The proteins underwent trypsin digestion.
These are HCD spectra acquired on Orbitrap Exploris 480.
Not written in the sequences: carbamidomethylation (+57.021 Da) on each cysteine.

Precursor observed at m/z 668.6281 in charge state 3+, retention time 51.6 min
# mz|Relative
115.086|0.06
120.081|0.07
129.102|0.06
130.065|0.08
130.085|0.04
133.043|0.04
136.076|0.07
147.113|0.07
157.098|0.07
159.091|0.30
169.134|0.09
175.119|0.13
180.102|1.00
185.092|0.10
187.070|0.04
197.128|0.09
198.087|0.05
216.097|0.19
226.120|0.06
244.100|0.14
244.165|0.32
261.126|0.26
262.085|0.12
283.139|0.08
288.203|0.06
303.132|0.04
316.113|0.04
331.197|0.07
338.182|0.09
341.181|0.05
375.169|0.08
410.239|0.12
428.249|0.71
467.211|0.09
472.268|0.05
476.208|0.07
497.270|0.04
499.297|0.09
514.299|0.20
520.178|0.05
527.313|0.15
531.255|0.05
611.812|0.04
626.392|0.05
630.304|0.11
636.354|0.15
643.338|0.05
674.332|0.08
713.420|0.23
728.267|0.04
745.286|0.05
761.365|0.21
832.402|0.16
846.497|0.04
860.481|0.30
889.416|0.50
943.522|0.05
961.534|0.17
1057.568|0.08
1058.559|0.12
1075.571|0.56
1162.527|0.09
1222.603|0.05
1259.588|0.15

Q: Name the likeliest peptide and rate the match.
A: SQSCGPQPSWGASCPELR
Conf.: 0.99

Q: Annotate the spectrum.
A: imm(C(cam)) 133.04; imm(W) 159.09; y1 175.12; b2-H2O 198.09; b2 216.10; internal GPQ 283.14; y2 288.20; b3 303.13; y4-NH3 497.27; y4 514.30; b5 520.18; y11²⁺ 630.30; y5 674.33; b7-NH3 728.27; b7 745.29; y6 761.37; y7 832.40; y8 889.42; y10 1162.53; y11 1259.59

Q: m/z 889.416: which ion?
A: m/z 889.416: y8, the last 8 residues (GASCPELR), charge 1+.

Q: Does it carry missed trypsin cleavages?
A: None.